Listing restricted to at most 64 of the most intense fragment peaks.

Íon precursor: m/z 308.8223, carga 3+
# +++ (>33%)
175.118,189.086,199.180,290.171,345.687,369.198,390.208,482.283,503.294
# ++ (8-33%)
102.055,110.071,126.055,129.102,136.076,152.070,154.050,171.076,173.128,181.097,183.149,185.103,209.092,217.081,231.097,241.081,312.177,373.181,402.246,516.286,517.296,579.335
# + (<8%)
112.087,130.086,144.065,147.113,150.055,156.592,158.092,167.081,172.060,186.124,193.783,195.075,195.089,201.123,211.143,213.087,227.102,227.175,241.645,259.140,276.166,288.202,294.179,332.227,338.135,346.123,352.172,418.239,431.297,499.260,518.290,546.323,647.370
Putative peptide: SEEPLGHR
Assignment confidence: 0.99
PTMs: none | Molecular formula: C38H61N13O14 | Precursor error: -1.1 ppm | Share of listed intensity explained: 52% | Backbone bonds with an ion: 6 of 7 | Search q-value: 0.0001 | Protein: LysM domain-containing protein (AXG93_4443s1020, A0A176VVJ9) | Neutral mass: 923.445 Da | Stretches of unproven order: S1-E2
Peaks accounted for:
mz,ion
175.118,y1
312.177,y2
156.592,y2++
369.198,y3
185.103,y3++
482.283,y4
241.645,y4++
579.335,y5
290.171,y5++
193.783,y5+++
217.081,b2
346.123,b3
158.092,y1-NH3
352.172,y3-NH3
345.687,y6-H2O++
189.086,a2
183.149,int(PL-CO)
195.089,int(GH)
209.092,int(EP-H2O)
211.143,int(PL)
227.102,int(EP)
102.055,imm(E)
110.071,imm(H)
112.087,imm(R-NH3)

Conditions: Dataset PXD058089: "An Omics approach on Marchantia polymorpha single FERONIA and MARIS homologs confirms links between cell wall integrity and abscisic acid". The sample analysed here came from Marchantia polymorpha. Experimental condition: run type: fraction series; material: thallus with rhizoids; pooled conditions: Tak-1, Tak-2, Mpfer-1, Mpmri-1; extract: strong cation exchange fractionation; fraction: SCX fraction 7. Digest: trypsin. Measured on Q Exactive Plus (HCD).